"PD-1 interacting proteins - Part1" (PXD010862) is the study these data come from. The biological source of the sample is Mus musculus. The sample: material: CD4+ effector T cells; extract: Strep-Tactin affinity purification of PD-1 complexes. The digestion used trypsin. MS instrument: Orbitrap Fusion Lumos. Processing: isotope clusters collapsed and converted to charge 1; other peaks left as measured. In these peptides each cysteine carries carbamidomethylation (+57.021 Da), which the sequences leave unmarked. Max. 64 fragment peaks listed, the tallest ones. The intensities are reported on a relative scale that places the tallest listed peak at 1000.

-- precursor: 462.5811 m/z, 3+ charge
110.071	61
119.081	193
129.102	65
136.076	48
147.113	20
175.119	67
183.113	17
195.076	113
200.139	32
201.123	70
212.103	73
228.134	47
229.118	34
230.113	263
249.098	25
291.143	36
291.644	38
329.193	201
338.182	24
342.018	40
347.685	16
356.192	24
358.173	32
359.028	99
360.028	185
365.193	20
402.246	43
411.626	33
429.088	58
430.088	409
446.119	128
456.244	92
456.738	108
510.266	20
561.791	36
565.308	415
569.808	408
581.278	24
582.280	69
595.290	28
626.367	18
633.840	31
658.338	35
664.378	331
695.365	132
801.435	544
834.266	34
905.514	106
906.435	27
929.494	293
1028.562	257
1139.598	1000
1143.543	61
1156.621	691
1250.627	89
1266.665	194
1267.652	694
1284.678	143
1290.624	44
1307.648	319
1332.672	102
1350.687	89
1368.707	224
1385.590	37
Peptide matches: {"TQQVQHVYQVR": "99%"}
Error: +0.2 ppm | Share of listed intensity explained: 56% | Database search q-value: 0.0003 | Protein match: Integrin alpha-L (Itgal, P24063) | Protein positions: 942-952 | Taxon: Mus musculus | Neutral mass: 1384.721 Da | Order taken from the database: Q9-V10
Assignments: y9-NH3 at 1139.598, y10-NH3 at 1267.652, y9 at 1156.621, y6 at 801.435, y4 at 565.308, y5 at 664.378, y7 at 929.494, b2 at 230.113, y8 at 1028.562, y10 at 1284.678, y7-NH3(2+) at 456.738, b2-H2O at 212.103, y1 at 175.119, immonium H at 110.071, immonium Y at 136.076, int. QV at 228.134, y3 at 402.246, int. QV-CO at 200.139, b3 at 358.173, int. QQV at 356.192, int. VQH at 365.193